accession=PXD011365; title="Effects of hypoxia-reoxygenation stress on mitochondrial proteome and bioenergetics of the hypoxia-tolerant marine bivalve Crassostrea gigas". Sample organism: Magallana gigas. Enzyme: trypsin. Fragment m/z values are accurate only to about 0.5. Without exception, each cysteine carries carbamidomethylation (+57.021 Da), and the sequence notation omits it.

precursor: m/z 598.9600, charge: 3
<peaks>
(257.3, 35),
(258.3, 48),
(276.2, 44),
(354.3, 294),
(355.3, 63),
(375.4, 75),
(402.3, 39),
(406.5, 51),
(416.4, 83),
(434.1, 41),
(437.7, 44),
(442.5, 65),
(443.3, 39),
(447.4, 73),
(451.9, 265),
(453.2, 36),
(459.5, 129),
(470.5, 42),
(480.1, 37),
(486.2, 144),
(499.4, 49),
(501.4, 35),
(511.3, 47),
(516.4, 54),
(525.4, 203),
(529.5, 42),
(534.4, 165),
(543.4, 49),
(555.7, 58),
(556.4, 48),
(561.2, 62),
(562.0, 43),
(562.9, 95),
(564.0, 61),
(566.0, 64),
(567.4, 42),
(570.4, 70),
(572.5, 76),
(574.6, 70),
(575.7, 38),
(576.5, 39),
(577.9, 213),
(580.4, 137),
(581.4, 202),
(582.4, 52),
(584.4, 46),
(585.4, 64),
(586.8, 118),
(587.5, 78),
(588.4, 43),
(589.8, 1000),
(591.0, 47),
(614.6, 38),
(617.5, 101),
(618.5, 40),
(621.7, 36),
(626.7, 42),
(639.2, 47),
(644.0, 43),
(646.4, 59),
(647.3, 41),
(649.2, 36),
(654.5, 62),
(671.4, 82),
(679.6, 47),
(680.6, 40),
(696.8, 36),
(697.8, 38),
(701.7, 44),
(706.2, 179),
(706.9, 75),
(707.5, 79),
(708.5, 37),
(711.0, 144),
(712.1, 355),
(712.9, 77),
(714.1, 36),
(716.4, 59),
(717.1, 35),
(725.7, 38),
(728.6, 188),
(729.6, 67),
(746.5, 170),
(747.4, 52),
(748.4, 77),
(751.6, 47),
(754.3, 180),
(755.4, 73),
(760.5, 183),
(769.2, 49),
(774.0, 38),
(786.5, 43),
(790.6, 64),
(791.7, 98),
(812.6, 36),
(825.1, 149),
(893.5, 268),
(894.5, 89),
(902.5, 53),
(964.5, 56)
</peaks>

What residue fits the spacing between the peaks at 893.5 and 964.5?
Taking the difference yields 71.0, in agreement with alanine (A), residue mass 71.0.

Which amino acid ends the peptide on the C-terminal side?
The residue is lysine (K).

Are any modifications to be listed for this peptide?
The answer is no.

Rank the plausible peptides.
#1 TREGVQCAFEELVEK	99%

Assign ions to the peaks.
276.2 [y2]; 416.4 [b7++]; 451.9 [b8++]; 525.4 [b9++ or b5-H2O]; 543.4 [b5]; 562.9 [y9++]; 589.8 [b10++]; 617.5 [y5]; 618.5 [y5 M+1]; 671.4 [b6]; 711.0 [b12++]; 746.5 [y6]; 747.4 [y6 M+1]; 760.5 [b13++ or y13-H2O++]; 825.1 [b14++]; 893.5 [y7]; 894.5 [y7 M+1]; 902.5 [b8]; 964.5 [y8]

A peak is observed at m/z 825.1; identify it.
Ion b14++ is the peak at m/z 825.1: the first 14 residues (TREGVQCAFEELVE), charge 2+.